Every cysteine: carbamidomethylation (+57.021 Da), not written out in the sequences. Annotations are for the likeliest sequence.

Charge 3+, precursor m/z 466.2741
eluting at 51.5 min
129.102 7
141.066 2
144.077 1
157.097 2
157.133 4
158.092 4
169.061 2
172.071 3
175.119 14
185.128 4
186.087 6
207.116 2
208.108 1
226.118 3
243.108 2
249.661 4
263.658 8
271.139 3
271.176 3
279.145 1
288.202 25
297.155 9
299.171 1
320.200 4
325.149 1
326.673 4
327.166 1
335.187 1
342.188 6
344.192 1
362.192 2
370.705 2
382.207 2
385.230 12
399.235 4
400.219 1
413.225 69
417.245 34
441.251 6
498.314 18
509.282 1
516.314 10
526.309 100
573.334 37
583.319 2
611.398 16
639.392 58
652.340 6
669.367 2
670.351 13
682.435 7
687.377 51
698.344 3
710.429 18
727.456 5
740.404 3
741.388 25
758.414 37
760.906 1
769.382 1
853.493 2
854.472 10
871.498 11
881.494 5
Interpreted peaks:
175.119: y1 +R
288.202: y2 +L
417.245: y3 +E
516.314: y4 +V
573.334: y5 +G
687.377: y6 +N
344.192: y6^2
758.414: y7 +A
871.498: y8 +L
342.188: b3 +RAN
413.225: b4 +A
207.116: b4^2
526.309: b5 +L
263.658: b5^2
639.392: b6 +L
320.200: b6^2
710.429: b7 +A
881.494: b9 +NG
441.251: b9^2
158.092: y1-NH3
271.176: y2-NH3
399.235: y3-H2O
400.219: y3-NH3
669.367: y6-H2O
670.351: y6-NH3
335.187: y6-H2O^2
740.404: y7-H2O
741.388: y7-NH3
370.705: y7-H2O^2
853.493: y8-H2O
854.472: y8-NH3
509.282: b5-NH3
385.230: a4
498.314: a5
611.398: a6
682.435: a7
129.102: GV-CO internal
144.077: NG-CO internal
157.097: GV internal
157.133: AL-CO internal
172.071: NG internal
185.128: AL internal
186.087: AN internal
243.108: ANG internal
271.139: NGV internal
299.171: NAL internal
Ranked matches:
1. RANALLANGVELR - almost certain, 99%
Chemical formula: C59H105N21O18 | Calculated mass: 1395.7946 Da | Precursor error: +4.2 ppm | Source protein: Tumor necrosis factor (TNF, P01375) | Taxon: Homo sapiens | Neutral mass: 1395.800 Da

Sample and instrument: The sample was obtained from Homo sapiens. The study maps TNF-alpha signaling in A549 human lung carcinoma cells using SILAC-based quantitative proteomics: a phosphoproteome time course, ubiquitin remnant (diGly) profiling after 5 and 15 min TNF-alpha, and temporal pull-downs of the FLAG-TNF receptor signaling complex. A further SILAC pull-down compares the complex after SPATA2 knockdown with control siRNA. Each run holds a mix of SILAC-labelled conditions. Experimental condition: strain: A549; material: cells; treatment: TNF-alpha; extract: FLAG-TNF receptor complex pull-down, in-gel digestion; method: SILAC labelling; fraction: 7. Digestion: trypsin. Fragmentation type: HCD.